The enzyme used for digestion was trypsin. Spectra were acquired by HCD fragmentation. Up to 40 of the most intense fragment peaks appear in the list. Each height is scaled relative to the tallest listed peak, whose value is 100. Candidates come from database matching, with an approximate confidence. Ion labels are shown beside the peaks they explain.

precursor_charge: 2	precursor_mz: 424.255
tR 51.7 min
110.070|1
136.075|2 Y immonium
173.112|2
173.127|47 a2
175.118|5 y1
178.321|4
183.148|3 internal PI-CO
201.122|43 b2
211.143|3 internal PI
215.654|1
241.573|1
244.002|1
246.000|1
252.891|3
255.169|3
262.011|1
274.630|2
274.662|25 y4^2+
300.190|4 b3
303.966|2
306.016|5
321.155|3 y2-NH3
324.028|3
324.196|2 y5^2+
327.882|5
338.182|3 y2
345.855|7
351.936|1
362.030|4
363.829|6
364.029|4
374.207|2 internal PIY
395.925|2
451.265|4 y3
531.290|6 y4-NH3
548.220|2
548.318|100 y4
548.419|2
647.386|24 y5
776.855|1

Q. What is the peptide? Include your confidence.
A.
* SLVPIYR, confident

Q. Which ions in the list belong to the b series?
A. b2 and b3.

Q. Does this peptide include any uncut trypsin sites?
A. Count: 0.

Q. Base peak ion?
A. The ion y4 gives the peak at m/z 548.318; it corresponds to the last 4 residues (PIYR), charge 1+.

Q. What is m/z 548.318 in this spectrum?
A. The peak at m/z 548.318 is the ion y4, which here means the last 4 residues (PIYR), charge 1+.